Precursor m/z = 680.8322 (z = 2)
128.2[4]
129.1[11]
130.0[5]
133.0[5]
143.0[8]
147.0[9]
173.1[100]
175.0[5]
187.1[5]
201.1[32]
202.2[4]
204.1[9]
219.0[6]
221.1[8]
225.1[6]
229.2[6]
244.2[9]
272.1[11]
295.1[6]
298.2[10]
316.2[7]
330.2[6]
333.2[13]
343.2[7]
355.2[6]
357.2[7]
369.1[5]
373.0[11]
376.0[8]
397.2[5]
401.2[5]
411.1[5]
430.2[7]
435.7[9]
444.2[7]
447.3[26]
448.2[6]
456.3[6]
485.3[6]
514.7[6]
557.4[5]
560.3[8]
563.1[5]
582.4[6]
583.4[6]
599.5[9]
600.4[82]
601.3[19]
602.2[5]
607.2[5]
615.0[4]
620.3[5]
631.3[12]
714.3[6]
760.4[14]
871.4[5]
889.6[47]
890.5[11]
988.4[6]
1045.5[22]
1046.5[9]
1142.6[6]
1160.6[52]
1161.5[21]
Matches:
1. TVDGVEEAINEGK	99%
Modified residues: none
Calculated monoisotopic mass: 1359.6518 Da
Explained intensity: 59%
Backbone bonds with an ion: 11 of 12
Precursor neutral mass: 1359.650 Da
Residues the ladder does not order: T1-V2
Fragment ions:
y1: 147.0
y2: 204.1
y3: 333.2
y4: 447.3
y5: 560.3
y6: 631.3
y7: 760.4
y8: 889.6
y10: 1045.5
y11: 1160.6
b2: 201.1
b4: 373.0
y1-H2O: 129.1
y2-NH3: 187.1
y4-NH3: 430.2
y8-H2O: 871.4
y11-H2O: 1142.6
b3-H2O: 298.2
b4-H2O: 355.2
b6-H2O: 583.4
a2: 173.1
a5: 444.2
y4+i: 448.2
y8+i: 890.5
y10+i: 1046.5
y11+i: 1161.5

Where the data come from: Conditions of this sample: organism: Ruminiclostridium cellulolyticum + Desulfovibrio vulgaris + Methanospirillum hungatei + Methanosaeta concilii; strain: H10 + Hildenborough + JF-1 + GP6; material: cells (quad-culture cell pellet); medium: modified VM medium with 10 g/L cellulose. The enzyme used for digestion was trypsin. Mass spectrometer: LTQ Orbitrap Elite. Fragmentation method: HCD. Expect fragment mass errors of up to 0.5 m/z.